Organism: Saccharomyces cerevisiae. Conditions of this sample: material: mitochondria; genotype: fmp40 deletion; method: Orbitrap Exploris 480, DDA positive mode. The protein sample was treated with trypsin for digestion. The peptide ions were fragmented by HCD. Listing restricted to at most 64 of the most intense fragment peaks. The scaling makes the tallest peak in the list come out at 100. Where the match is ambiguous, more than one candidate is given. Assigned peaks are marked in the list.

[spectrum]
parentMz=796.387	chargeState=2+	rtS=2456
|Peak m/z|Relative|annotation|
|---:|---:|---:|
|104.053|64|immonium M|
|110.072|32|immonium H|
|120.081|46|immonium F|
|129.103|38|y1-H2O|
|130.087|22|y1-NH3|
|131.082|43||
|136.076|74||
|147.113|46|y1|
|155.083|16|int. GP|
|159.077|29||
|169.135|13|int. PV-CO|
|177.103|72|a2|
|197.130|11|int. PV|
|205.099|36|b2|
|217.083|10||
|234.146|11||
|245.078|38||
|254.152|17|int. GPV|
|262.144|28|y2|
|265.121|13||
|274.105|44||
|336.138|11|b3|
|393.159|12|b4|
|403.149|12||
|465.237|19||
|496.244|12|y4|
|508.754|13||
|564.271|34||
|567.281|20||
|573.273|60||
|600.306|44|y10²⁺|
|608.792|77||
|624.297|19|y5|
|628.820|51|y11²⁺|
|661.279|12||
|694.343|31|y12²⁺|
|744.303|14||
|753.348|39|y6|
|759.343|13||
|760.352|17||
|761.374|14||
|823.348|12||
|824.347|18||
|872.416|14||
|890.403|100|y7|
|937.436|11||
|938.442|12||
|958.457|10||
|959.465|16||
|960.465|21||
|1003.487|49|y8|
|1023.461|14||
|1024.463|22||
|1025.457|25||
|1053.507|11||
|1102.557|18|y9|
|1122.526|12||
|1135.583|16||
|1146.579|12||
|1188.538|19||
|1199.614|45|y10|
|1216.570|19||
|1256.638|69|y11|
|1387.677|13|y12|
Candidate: GFMGPVIHEQSFDK
Probability: 0.99
Modified residues: none
Monoisotopic mass: 1590.7501 Da
Explained intensity: 53%
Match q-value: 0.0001
Measured neutral mass: 1590.759 Da
Residues whose order the peaks leave open: G1-F2, S11-F12